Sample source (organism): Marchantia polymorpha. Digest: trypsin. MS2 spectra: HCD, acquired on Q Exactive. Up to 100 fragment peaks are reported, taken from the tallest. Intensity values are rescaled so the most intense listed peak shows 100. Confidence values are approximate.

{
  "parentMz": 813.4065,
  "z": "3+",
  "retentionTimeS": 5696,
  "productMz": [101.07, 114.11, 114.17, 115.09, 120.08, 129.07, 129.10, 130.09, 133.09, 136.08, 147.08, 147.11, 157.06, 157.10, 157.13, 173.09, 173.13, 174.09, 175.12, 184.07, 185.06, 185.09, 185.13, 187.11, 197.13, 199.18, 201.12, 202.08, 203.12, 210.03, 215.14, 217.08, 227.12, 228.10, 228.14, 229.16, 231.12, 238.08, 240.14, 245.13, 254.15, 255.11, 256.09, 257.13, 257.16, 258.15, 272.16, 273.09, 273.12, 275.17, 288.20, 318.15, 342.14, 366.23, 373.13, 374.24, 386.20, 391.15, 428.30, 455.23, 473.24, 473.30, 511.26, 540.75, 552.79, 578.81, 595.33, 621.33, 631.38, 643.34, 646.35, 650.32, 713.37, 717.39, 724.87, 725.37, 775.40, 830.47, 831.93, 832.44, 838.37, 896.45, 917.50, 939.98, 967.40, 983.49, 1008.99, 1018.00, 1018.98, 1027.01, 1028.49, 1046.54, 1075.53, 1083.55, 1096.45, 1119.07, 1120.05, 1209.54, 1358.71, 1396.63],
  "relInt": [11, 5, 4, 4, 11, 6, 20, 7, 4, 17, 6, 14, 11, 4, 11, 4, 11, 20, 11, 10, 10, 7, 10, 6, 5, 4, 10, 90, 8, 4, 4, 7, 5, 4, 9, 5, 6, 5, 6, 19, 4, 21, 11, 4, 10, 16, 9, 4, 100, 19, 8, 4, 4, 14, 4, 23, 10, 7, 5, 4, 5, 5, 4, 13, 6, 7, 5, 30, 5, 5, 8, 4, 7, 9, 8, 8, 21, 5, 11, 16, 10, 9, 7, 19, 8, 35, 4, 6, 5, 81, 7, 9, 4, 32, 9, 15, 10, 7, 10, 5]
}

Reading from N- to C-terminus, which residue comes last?
K = lysine.

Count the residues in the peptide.
Residue count: 24.

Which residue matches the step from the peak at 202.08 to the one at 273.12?
A gap of 71.04 fits alanine (A), residue mass 71.04.

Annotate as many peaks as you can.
{"imm. Q": 101.07, "y1-H2O": 129.10, "y1-NH3": 130.09, "y1": 147.11, "internal-AL-CO": 157.13, "internal-LS-CO": 173.13, "a2": 174.09, "b2-H2O": 184.07, "b2-NH3": 185.06, "internal-AL": 185.13, "internal-IT-H2O": 197.13, "internal-LS": 201.12, "b2": 202.08, "internal-IT": 215.14, "internal-SE": 217.08, "internal-VQ": 228.14, "a3": 245.13, "internal-SAL-H2O": 254.15, "b3-H2O": 255.11, "b3-NH3": 256.09, "y2-H2O": 257.16, "y2-NH3": 258.15, "internal-SAL": 272.16, "b3": 273.12, "y2": 275.17, "y3": 374.24, "b4": 386.20, "internal-SSSE": 391.15, "b5-H2O": 455.23, "b5": 473.24, "y4": 473.30, "y11^2+": 595.33, "y6": 631.38, "y14^2+": 724.87, "y14^2+ iso1": 725.37, "y15^2+": 775.40, "y18^2+": 939.98, "y19^2+": 983.49, "y20-H2O^2+": 1018.00, "y20^2+": 1027.01, "y21^2+": 1083.55, "y22^2+": 1119.07}

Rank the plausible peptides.
NSALSSSEITGSDSSRDLSAVVQK
Reliability: 99%

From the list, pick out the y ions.
y1, y2, y3, y4, y6, y11, y14, y15, y18, y19, y20, y21 and y22.

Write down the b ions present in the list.
b2, b3, b4 and b5.

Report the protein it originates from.
Uncharacterized protein (AXG93_3384s1030, A0A176WEW8), residues 323 to 346.